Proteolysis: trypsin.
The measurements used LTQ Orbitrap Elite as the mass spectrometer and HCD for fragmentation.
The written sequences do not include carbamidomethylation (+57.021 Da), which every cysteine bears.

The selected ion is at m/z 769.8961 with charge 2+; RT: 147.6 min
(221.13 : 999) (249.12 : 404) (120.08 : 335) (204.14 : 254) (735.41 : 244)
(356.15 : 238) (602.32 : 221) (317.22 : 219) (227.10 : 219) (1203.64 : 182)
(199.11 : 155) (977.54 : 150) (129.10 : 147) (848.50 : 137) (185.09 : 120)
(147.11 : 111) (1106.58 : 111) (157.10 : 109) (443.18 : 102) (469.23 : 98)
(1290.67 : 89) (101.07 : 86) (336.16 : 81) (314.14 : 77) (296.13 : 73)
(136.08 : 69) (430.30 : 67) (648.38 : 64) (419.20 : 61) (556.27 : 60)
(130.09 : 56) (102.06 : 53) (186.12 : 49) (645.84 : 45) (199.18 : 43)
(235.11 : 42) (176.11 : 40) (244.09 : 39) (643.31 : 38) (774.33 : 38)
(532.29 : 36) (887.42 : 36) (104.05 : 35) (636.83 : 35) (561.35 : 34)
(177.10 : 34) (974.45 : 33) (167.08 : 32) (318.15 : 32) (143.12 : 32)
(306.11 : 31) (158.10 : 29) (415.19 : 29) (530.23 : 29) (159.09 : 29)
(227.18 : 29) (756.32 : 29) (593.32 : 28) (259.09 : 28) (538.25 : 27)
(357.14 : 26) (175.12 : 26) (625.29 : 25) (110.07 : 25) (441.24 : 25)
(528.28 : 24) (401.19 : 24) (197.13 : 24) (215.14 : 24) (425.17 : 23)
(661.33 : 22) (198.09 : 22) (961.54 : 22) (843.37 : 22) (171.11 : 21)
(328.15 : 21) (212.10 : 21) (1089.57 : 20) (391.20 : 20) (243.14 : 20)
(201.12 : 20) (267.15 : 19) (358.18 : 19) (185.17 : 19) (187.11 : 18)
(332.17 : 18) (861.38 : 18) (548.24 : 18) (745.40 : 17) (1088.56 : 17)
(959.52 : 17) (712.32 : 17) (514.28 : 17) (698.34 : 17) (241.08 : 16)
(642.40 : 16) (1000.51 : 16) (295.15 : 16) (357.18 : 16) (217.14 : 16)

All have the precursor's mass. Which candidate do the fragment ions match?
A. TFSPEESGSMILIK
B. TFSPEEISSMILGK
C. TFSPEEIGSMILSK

B
Tally of matched b and y ions: 10 for A, 16 for B and 11 for C.

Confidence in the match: very strong
Identified fragments: 147.11: y1 +K, 204.14: y2 +G, 317.22: y3 +L, 430.30: y4 +I, 561.35: y5 +M, 648.38: y6 +S, 735.41: y7 +S, 848.50: y8 +I, 977.54: y9 +E, 1106.58: y10 +E, 1203.64: y11 +P, 602.32: y11 2+, 1290.67: y12 +S, 645.84: y12 2+, 249.12: b2 +TF, 336.16: b3 +S, 129.10: y1-H2O, 130.09: y1-NH3, 186.12: y2-H2O, 187.11: y2-NH3, 1088.56: y10-H2O, 593.32: y11-H2O 2+, 636.83: y12-H2O 2+, 318.15: b3-H2O, 221.13: a2, 143.12: internal LG-CO, 157.10: internal SP-CO, 167.08: internal SP-H2O, 171.11: internal LG, 185.09: internal SP, 199.11: internal PE-CO, 199.18: internal IL-CO, 201.12: internal IS, 215.14: internal EI-CO, 227.10: internal PE, 227.18: internal IL, 235.11: internal FS, 241.08: internal EE-H2O, 243.14: internal EI, 259.09: internal EE, 296.13: internal SPE-H2O, 306.11: internal SSM, 314.14: internal SPE, 332.17: internal SMI, 356.15: internal PEE, 419.20: internal ISSM, 443.18: internal SPEE, 469.23: internal PEEI, 556.27: internal PEEIS, 102.06: Imm-E, 104.05: Imm-M, 120.08: Imm-F, 1089.57: y10-H2O 13C